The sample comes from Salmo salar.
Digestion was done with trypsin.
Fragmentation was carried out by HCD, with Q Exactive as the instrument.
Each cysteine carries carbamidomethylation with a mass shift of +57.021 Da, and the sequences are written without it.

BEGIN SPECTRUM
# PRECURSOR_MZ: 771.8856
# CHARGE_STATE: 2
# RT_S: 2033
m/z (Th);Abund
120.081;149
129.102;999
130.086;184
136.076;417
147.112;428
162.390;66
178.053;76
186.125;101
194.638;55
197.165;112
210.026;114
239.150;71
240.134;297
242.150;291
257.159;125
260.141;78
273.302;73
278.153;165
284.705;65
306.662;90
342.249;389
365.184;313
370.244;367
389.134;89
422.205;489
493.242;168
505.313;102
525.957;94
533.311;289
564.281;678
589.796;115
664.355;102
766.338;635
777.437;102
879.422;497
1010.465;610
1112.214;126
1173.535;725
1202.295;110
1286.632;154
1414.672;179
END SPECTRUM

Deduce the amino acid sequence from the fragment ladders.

The precursor is at m/z 771.8856, its charge is 2+, and its neutral mass is 1541.757 Da.

y ladder from the C-terminus, baseline water + proton = 19.018:
y1 147.112: +128.094 = K
y2 278.153: +131.041 = M
y3 365.184: +87.031 = S
y4 422.205: +57.021 = G
y5 493.242: +71.037 = A
y6 564.281: +71.039 = A
y8 766.338: +202.057 = a gap, perhaps D + S
y9 879.422: +113.084 = L/I
y10 1010.465: +131.043 = M
y11 1173.535: +163.070 = Y
y? 1414.672: +241.137 = a gap, perhaps L/I + Q
Last y -> MH+ (whole peptide): 128.09 = K

b series | from N-terminus | start H+ (1.007):
b2 186.125: +185.118 = a gap, perhaps G + K
b3 257.159: +71.034 = A
b4 370.244: +113.085 = L/I
b5 533.311: +163.067 = Y
b6 664.355: +131.044 = M
b7 777.437: +113.082 = L/I

Joining the ladders at b 186.125 and y 1414.672: 57.03 = G

Reading, N- to C-terminus: KGALYML<gap 202.057>AAGSMK (unresolved stretches are given as masses). L = Leu or Ile.

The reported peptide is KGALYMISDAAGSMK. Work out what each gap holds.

202.057 = SD (calculated 202.059)
Peptide mass: 1541.758 Da (calculated).

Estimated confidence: 0.99
Assigned peaks: 147.112 y1 +K, 278.153 y2 +M, 365.184 y3 +S, 422.205 y4 +G, 493.242 y5 +A, 564.281 y6 +A, 766.338 y8 +SD, 879.422 y9 +I, 1010.465 y10 +M, 1173.535 y11 +Y, 1414.672 y14 +GAL, 186.125 b2 +KG, 257.159 b3 +A, 370.244 b4 +L, 533.311 b5 +Y, 664.355 b6 +M, 777.437 b7 +I, 589.796 b12++, 129.102 y1-H2O, 130.086 y1-NH3, 260.141 y2-H2O, 239.150 b3-H2O, 240.134 b3-NH3, 342.249 a4, 505.313 a5, 242.150 int GAL, 136.076 imm(Y)